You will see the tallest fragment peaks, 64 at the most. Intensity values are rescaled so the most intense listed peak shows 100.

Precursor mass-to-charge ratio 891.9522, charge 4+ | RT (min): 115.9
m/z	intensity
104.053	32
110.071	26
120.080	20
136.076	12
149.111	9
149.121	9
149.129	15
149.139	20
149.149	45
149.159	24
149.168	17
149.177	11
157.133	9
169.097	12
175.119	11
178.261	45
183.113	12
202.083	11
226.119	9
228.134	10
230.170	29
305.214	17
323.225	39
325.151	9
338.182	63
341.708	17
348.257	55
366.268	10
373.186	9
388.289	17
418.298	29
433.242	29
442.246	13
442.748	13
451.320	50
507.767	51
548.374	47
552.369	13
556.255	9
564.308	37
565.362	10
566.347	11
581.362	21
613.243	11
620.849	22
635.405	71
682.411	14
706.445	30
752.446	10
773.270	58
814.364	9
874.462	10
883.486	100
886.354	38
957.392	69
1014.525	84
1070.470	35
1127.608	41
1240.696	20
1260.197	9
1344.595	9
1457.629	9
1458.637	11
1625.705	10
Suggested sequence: [+304.2071]-LYTSNMILVSAINGASPAGGC[+57.0215]LLALC[+57.0215]C[+57.0215]DYR
Estimated confidence: firm, 99%
PTMs: a TMTpro tag on the N-terminus, carbamidomethylation on C21, carbamidomethylation on C26 and carbamidomethylation on C27; Molecular formula: C147[13C]7H251N39[15N]2O47S4; Calculated monoisotopic mass: 3563.7569 Da; Precursor mass error: +6.4 ppm; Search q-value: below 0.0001; Source protein: Enoyl-CoA delta isomerase 1, mitochondrial (Eci1, P42125); Position in protein: 122-151; Species: Mus musculus; Precursor neutral mass: 3563.780 Da
Fragment ions: 104.053 -> M immonium, 136.076 -> Y immonium, 169.097 -> PA internal, 175.119 -> y1, 202.083 -> SN internal, 226.119 -> PAG internal, 228.134 -> IN internal, 305.214 -> tag ion, 338.182 -> y2, 418.298 -> b1, 556.255 -> PAGGC[+57.0215]L internal, 581.362 -> b2, 613.243 -> y4, 682.411 -> b3, 773.270 -> y5, 883.486 -> b5, 886.354 -> y6, 957.392 -> y7, 1014.525 -> b6, 1070.470 -> y8, 1127.608 -> b7, 1240.696 -> b8, 1457.629 -> y12, 1458.637 -> y12 13C

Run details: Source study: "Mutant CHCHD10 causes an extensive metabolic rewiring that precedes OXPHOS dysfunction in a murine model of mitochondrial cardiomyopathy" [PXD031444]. Organism(s): Mus musculus. The sample: material: heart. Protein cleavage by trypsin. Acquisition details: instrument Orbitrap Fusion Lumos, fragmentation HCD.